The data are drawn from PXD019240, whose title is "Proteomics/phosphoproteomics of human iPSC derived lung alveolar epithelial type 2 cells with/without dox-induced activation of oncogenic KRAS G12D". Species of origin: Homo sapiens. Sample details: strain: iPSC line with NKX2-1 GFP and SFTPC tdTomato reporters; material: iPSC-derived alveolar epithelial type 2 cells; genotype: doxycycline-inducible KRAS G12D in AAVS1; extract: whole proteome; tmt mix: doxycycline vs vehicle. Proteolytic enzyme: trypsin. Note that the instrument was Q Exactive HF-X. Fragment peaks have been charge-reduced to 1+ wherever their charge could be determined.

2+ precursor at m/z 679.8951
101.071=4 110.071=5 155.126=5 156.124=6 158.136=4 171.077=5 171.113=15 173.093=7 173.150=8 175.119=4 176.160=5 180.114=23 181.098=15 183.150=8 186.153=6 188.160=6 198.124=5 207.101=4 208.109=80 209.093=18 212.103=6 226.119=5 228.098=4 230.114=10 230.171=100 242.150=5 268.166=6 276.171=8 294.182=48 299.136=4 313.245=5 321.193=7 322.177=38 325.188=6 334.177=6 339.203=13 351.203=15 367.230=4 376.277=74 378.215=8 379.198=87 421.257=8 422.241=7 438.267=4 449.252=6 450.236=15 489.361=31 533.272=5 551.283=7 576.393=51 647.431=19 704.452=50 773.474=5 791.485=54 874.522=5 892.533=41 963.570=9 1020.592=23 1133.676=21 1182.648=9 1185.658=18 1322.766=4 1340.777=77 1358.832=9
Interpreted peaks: 101.071 is a1, 171.113 is internal LG, 173.093 is internal AT, 198.124 is a2, 208.109 is b2-18, 209.093 is b2-17, 212.103 is internal GAT-18, 226.119 is b2, 230.114 is internal GAT, 230.171 is intact tag, 242.150 is internal LGA, 268.166 is internal PLG, 321.193 is b3-18, 322.177 is b3-17, 339.203 is b3, 376.277 is y1, 378.215 is b4-18, 379.198 is b4-17, 449.252 is b5-18, 450.236 is b5-17, 489.361 is y2, 551.283 is b6-17, 576.393 is y3, 647.431 is y4, 704.452 is y5, 773.474 is y6-18, 791.485 is y6, 874.522 is y7-18, 892.533 is y7, 963.570 is y8, 1020.592 is y9, 1133.676 is y10
Best match: QPLGATSGASLK[TMT6plex]
P(correct): 99%
Modifications: a TMT 6/10/11-plex tag on K12; Chemical formula: C56[13C]4H104N15[15N]O19; Mass error: -0.9 ppm; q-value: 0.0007